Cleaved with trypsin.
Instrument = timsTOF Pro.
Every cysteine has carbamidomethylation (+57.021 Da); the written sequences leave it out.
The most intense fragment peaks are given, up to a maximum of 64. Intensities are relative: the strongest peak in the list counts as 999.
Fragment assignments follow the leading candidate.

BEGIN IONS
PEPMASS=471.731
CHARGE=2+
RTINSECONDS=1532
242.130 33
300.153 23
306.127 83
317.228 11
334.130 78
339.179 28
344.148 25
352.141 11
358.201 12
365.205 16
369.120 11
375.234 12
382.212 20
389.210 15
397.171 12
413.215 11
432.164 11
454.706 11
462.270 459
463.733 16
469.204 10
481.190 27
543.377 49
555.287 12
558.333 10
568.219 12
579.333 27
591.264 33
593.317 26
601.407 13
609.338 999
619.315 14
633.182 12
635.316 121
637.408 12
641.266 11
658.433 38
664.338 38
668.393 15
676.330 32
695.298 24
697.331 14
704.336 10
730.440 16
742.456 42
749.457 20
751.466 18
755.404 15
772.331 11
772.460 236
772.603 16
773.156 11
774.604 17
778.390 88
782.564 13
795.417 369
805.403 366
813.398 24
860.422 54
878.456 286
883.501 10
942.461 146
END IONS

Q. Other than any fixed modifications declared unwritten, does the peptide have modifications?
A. Yes, the following: oxidation on M1.

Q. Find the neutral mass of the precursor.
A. Mass (neutral) 941.447 Da, computed as (m/z − 1.00728) × 2.

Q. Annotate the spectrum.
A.
m/z 375.234: y3
m/z 462.270: y4
m/z 609.338: y5
m/z 795.417: y6
m/z 481.190: b3
m/z 568.219: b4
m/z 778.390: y6-NH3
m/z 389.210: y6-H2O++
m/z 704.336: b6-CH4SO
m/z 306.127: a2

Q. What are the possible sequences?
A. M(ox)WFSSLR [95%]

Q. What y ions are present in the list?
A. y3, y4, y5 and y6.

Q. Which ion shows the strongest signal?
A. For m/z 609.338, the assignment is y5: the last 5 residues (FSSLR), charge 1+.